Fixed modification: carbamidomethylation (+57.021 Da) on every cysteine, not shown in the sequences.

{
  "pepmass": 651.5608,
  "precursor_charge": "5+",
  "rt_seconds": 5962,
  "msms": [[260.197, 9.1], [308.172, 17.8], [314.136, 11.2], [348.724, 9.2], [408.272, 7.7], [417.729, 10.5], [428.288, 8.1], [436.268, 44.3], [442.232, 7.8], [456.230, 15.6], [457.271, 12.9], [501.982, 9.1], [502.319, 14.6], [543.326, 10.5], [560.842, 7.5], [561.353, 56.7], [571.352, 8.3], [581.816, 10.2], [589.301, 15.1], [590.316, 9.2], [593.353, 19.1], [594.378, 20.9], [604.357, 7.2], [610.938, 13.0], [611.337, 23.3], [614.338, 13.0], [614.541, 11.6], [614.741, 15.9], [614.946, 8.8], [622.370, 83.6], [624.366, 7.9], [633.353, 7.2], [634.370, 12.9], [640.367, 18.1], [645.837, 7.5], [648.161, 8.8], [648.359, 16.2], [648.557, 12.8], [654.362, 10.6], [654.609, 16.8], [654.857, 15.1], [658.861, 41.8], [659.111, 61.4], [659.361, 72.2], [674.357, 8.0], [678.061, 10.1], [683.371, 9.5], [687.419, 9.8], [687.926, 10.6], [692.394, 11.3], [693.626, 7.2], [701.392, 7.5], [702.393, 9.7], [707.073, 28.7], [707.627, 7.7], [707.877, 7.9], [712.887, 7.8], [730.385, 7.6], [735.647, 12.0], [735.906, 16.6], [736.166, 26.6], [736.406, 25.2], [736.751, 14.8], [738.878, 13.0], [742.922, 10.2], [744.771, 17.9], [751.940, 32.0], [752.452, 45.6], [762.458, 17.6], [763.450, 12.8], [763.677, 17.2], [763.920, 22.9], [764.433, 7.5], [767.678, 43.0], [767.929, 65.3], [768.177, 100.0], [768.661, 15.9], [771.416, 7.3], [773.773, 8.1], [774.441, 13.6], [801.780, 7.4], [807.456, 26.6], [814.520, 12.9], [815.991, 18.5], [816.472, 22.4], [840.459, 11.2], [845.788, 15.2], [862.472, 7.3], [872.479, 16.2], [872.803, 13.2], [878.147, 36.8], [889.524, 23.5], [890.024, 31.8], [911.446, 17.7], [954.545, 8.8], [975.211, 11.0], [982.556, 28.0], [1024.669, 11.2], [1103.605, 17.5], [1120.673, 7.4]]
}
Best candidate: SVKLGHPDTLNQGEFKELVRKDLQNFLK (confidence 99%)
Modified residues: none
Elemental formula: C146H237N41O43
Monoisotopic mass: 3252.7619 Da
Mass error: +1.8 ppm
Matched intensity: 34%
Protein: Protein S100-A9 (S100A9, P06702)
Residues: 23-50
Interpreted peaks: {"260.20": "y2", "308.17": "int LGH", "314.14": "int PDT", "417.73": "b8^2+", "428.29": "b4", "436.27": "int KLGH", "581.82": "b11^2+", "593.35": "y14^3+", "594.38": "a6", "604.36": "b6-H2O", "614.34": "y26^5+", "614.54": "y26^5+ 13C", "614.74": "y26^5+ 13C2", "614.95": "y26^5+ 13C3", "622.37": "b6", "648.16": "precursor-NH3^5+", "648.36": "precursor-NH3^5+ 13C", "648.56": "precursor-NH3^5+ 13C2", "674.36": "b13^2+", "687.42": "y11^2+", "687.93": "y11^2+ 13C", "702.39": "b7-NH3", "738.88": "b14^2+", "751.94": "y12^2+", "762.46": "y6", "773.77": "y19^3+", "807.46": "y20^3+", "815.99": "y13^2+", "845.79": "y21^3+", "878.15": "y22^3+", "889.52": "y14^2+", "890.02": "y14^2+ 13C", "982.56": "y16^2+", "1103.61": "y18^2+"}

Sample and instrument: The sample is from Homo sapiens. Fragmentation by HCD.